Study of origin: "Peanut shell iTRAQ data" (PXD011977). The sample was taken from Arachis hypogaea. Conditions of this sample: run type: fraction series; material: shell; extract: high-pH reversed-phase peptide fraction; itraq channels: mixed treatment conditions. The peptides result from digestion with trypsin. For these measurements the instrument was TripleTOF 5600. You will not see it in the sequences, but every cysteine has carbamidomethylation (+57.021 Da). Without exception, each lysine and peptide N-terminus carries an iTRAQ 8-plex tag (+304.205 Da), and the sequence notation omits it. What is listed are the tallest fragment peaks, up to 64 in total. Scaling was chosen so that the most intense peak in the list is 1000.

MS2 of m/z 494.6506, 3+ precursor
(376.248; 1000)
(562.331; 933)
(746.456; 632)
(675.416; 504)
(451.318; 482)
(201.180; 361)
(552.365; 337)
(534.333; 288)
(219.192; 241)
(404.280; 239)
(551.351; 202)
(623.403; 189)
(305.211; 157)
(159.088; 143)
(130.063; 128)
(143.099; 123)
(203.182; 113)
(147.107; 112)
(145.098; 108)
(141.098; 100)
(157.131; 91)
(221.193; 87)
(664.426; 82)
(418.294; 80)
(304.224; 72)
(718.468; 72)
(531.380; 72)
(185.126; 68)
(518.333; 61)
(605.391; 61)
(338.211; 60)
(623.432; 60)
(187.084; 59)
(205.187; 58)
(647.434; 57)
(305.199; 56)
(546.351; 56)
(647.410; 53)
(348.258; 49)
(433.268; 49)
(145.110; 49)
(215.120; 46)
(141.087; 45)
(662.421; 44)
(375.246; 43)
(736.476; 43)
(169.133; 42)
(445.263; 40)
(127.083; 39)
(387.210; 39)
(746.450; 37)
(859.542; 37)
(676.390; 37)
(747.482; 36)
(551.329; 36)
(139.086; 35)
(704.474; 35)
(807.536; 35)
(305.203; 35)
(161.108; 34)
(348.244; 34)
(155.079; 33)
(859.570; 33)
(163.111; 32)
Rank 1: AWLALATK (confident)
Modifications: only the fixed ones
Chemical formula: C56[13C]14H116N16[15N]2O16
Monoisotopic mass: 1480.9227 Da
Precursor mass error: +4.9 ppm
Matched intensity: 50%
Bonds covered: 7 of 7
From protein: ERBB-3 BINDING PROTEIN 1 (Ahy_A02g006661, A0A445AKL9)
Residues: 350-357
Measured neutral mass: 1480.930 Da
Peak labels:
376.248: b1
562.331: b2
675.416: b3
451.318: y1
552.365: y2
534.333: a2
623.403: y3
305.211: cleaved tag
718.468: y4-H2O
605.391: y3-H2O
647.410: a3
348.258: a1
736.476: y4
746.450: b4
859.542: b5
807.536: y5